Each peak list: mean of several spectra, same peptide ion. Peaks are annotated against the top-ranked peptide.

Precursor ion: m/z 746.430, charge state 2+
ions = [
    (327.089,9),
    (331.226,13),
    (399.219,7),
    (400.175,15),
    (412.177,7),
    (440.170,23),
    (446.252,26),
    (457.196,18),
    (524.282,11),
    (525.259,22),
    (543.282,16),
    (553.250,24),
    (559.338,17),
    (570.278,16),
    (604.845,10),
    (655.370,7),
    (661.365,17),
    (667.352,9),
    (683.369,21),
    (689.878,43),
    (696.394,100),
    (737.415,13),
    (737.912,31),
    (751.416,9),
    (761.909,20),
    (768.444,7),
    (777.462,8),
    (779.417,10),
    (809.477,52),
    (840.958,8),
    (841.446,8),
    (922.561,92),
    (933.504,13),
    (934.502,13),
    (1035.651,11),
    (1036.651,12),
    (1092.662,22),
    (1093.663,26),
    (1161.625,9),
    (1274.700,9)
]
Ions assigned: y3 = 331.226; y4 = 446.252; y5 = 559.338; y6 = 696.394; y7 = 809.477; y8 = 922.561; y9 = 1035.651; y10 = 1092.662; y12++ = 661.365; y13++ = 689.878; b4 = 400.175; b5 = 457.196; b6 = 570.278; b7 = 683.369; b9 = 933.504; b11 = 1161.625; b12 = 1274.700; b5-NH3 = 440.170; b6-NH3 = 553.250; b8-NH3 = 779.417; a7 = 655.370; precursor-H2O++ = 737.415; precursor-NH3++ = 737.912; int(DGIL) = 399.219; b9 M+1 = 934.502; y9 M+1 = 1036.651; y10 M+1 = 1093.663
Rank 1: LGNDGILLHIDLAK - very strong, 99%
Elemental formula: C67H114N18O20
Order taken from the database: N3-D4, A13-K14

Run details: Sample from Zea mays. For these spectra the fragmentation method was CID.